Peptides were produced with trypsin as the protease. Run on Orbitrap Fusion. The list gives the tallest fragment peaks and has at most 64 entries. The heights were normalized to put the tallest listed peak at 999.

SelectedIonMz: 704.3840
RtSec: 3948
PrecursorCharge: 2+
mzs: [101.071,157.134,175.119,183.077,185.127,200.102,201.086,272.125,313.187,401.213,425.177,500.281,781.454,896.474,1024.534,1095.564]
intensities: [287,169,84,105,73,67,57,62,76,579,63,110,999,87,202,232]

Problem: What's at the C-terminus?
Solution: R, that is, arginine.

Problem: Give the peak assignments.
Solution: [(781.454, "y7+"), (401.213, "y3+"), (101.071, "immonium Q"), (1095.564, "y10+"), (1024.534, "y9+"), (157.134, "a2+"), (500.281, "y4+"), (896.474, "y8+"), (175.119, "y1+"), (313.187, "b3+"), (185.127, "b2+"), (200.102, "internal QA")]

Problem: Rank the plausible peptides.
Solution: ALQAQDPALVPER, probability 99%

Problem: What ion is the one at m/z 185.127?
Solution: The peak at m/z 185.127 is the ion b2+, which here means the first 2 residues (AL), charge 1+.

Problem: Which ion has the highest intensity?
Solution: m/z 781.454 = y7+; the last 7 residues (PALVPER), charge 1+.

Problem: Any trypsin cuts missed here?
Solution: No site was missed.